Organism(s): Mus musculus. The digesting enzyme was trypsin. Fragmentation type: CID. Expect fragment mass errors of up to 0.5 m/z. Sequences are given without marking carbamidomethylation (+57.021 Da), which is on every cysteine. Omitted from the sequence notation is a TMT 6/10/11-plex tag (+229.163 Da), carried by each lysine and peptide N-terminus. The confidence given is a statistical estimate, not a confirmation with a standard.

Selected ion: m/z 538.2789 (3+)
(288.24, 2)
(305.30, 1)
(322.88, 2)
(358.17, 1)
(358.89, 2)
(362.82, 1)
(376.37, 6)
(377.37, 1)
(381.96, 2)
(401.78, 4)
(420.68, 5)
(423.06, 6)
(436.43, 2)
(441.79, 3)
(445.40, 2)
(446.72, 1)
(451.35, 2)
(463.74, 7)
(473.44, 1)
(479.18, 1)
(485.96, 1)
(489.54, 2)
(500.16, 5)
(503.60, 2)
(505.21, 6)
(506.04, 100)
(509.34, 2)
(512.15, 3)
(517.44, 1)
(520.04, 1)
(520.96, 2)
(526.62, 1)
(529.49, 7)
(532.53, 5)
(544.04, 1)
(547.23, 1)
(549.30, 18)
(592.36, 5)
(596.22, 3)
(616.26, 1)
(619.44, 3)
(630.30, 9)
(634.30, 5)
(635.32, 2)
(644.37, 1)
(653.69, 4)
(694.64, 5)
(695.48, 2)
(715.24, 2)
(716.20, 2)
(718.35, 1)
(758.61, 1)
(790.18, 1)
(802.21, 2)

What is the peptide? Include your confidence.
EEDQASQGYK, 98%

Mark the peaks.
- y1, 376.37
- y1 13C, 377.37
- b5(2+), 401.78
- y6(2+), 441.79
- y7(2+), 506.04
- y3, 596.22

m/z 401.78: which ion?
That's b5(2+) at m/z 401.78, in other words the first 5 residues (EEDQA), charge 2+.

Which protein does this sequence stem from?
Rho GTPase-activating protein 35 (Arhgap35, Q91YM2), residues 1190 to 1199.

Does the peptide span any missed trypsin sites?
No.